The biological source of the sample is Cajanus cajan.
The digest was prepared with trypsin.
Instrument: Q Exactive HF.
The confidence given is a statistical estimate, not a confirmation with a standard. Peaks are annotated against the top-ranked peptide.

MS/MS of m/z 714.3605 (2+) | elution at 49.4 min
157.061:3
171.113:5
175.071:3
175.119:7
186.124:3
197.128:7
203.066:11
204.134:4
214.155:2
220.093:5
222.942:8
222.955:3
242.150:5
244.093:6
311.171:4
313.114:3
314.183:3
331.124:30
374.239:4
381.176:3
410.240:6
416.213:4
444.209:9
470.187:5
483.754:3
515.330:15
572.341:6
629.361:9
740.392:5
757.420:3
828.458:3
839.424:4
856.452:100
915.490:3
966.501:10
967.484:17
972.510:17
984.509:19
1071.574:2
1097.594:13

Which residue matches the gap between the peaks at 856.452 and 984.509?
Taking the difference yields 128.057, in agreement with glutamine (Q), residue mass 128.059.

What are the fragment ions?
y7 (856.45), b3 (331.12), y8 (984.51), y8-NH3 (967.48), y4 (515.33), y9 (1097.59), b2 (203.07), y8-H2O (966.50), b4 (444.21), y1 (175.12), int DQ (244.09), int QPED (470.19), a4 (416.21), y7-NH3 (839.42), a2 (175.07), b3-H2O (313.11), y8-H2O^2 (483.75)

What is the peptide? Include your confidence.
SDQIQPEDQIVR (near certain, 99%)
Likely co-fragmented peptide: LGANVGSAQGPTGLGK (2+, m/z 713.89): b2 (171.11), y2 (204.13), b3 (242.15), y4 (374.24), y6 (572.34), y7 (629.36), y8 (757.42), y9 (828.46), y10 (915.49), y11 (972.51), y12 (1071.57)